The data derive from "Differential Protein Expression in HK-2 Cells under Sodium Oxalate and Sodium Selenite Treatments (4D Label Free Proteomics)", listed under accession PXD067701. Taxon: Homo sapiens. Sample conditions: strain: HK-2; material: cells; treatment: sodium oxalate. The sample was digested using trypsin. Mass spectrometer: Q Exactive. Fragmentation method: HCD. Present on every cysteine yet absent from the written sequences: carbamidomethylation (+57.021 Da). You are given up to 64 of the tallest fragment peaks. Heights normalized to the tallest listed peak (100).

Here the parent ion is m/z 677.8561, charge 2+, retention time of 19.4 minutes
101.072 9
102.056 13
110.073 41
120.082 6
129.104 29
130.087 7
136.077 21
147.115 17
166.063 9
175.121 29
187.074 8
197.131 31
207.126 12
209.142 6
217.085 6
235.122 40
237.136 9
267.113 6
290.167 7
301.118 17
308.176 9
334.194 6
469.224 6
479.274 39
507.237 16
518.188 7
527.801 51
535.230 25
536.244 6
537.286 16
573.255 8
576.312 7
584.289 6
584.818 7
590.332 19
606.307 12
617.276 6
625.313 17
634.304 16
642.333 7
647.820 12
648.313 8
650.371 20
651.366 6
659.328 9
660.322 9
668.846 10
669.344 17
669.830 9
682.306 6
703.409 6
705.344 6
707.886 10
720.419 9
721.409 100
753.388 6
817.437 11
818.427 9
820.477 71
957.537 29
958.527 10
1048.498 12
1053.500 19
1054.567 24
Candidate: ADNPHVALYQAR
How sure: high
Modifications: none
Theoretical neutral mass: 1353.6789 Da
Precursor error: +13.8 ppm
Explained intensity: 65%
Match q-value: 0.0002
Protein: Hypoxia up-regulated protein 1 (HYOU1, Q9Y4L1)
Protein positions: 108-119
Taxon: Homo sapiens
Observed mass: 1353.698 Da
Termini: one end was not made by the enzyme
Matched peaks: 175.121 is y1 | 537.286 is y4 | 650.371 is y5 | 721.409 is y6 | 820.477 is y7 | 957.537 is y8 | 479.274 is y8++ | 527.801 is y9++ | 584.818 is y10++ | 642.333 is y11++ | 187.074 is b2 | 301.118 is b3 | 535.230 is b5 | 634.304 is b6 | 705.344 is b7 | 818.427 is b8 | 576.312 is y10-NH3++ | 617.276 is b6-NH3 | 507.237 is a5 | 606.307 is a6 | 668.846 is precursor-H2O++ | 669.344 is precursor-NH3++ | 207.126 is internal PH-CO | 209.142 is internal HV-CO | 235.122 is internal PH | 237.136 is internal HV | 308.176 is internal HVA | 334.194 is internal PHV | 101.072 is Q immonium | 110.073 is H immonium | 136.077 is Y immonium